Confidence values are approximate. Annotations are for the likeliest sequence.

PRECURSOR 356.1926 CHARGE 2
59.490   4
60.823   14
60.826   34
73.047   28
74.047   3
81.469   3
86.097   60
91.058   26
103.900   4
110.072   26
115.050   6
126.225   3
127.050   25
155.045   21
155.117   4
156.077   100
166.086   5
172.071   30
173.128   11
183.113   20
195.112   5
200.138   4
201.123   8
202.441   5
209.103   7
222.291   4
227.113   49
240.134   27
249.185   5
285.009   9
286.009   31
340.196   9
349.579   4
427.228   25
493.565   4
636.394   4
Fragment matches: 156.077 -> y1 +H, 227.113 -> y2 +A, 340.196 -> y3 +I, 427.228 -> y4 +S, 172.071 -> b2 +GN, 209.103 -> y2-H2O, 155.045 -> b2-NH3, 173.128 -> internal IS-CO, 183.113 -> internal IS-H2O, 201.123 -> internal IS, 86.097 -> immonium L/I, 110.072 -> immonium H
Top hit: GNISIAH
P(correct): 99%
Monoisotopic mass: 710.3711 Da; Share of listed intensity explained: 58%; Cleavages seen: 5 of 6; Protein: Protein FAM98A (Fam98a, Q5FWT1); Position in protein: 261-267; Neutral mass: 710.371 Da

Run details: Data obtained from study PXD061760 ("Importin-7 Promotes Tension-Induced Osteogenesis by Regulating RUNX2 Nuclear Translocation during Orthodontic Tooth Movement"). The sample originates from Rattus norvegicus. The sample: material: bone marrow mesenchymal stem cells (lysate); pull-down: anti-IPO7 antibody; extract: immunoprecipitate. The proteins underwent trypsin digestion. MS instrument: Q Exactive. The peak lists were processed by MaxQuant, which moves fragments of known charge to their 1+ m/z.